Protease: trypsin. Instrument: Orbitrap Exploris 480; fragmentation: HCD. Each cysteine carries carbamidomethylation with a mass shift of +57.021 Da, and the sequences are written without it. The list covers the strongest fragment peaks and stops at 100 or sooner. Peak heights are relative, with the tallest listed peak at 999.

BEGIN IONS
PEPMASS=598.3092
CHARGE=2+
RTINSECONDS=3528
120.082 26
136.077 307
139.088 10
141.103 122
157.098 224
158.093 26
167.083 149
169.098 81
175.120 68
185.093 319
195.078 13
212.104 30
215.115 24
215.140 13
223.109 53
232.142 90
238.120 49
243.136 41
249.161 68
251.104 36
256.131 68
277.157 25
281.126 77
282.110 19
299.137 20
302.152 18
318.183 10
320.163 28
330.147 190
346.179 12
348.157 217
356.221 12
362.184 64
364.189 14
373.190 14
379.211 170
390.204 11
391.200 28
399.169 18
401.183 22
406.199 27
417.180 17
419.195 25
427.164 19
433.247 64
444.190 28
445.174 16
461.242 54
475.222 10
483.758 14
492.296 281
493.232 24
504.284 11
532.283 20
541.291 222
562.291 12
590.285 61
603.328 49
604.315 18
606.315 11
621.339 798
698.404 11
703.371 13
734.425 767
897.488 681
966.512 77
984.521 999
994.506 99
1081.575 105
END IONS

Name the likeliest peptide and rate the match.
[Carbamyl]-APSYIEIFGR
Assignment confidence: 85%

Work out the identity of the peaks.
{"175.120": "y1 +R", "232.142": "y2 +G", "379.211": "y3 +F", "492.296": "y4 +I", "621.339": "y5 +E", "734.425": "y6 +I", "897.488": "y7 +Y", "984.521": "y8 +S", "1081.575": "y9 +P", "541.291": "y9 2+", "212.104": "b2 +[Carbamyl]-AP", "299.137": "b3 +S", "158.093": "y1-NH3", "215.115": "y2-NH3", "362.184": "y3-NH3", "603.328": "y5-H2O", "604.315": "y5-NH3", "966.512": "y8-H2O", "483.758": "y8-H2O 2+", "532.283": "y9-H2O 2+", "281.126": "b3-H2O", "444.190": "b4-H2O", "157.098": "internal PS-CO", "167.083": "internal PS-H2O", "185.093": "internal PS", "215.140": "internal IE-CO", "223.109": "internal SY-CO", "243.136": "internal IE", "249.161": "internal YI-CO", "251.104": "internal SY", "277.157": "internal YI", "318.183": "internal IFG", "330.147": "internal PSY-H2O", "346.179": "internal SYI-H2O", "348.157": "internal PSY", "356.221": "internal IEI", "364.189": "internal SYI", "390.204": "internal EIF", "406.199": "internal YIE", "461.242": "internal PSYI", "493.232": "internal SYIE", "590.285": "internal PSYIE", "703.371": "internal PSYIEI", "120.082": "imm. F", "136.077": "imm. Y"}

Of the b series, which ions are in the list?
b2 and b3.

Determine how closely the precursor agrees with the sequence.
m/z (calc) = 598.3089; error = +0.4 ppm.

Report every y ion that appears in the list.
y1, y2, y3, y4, y5, y6, y7, y8 and y9.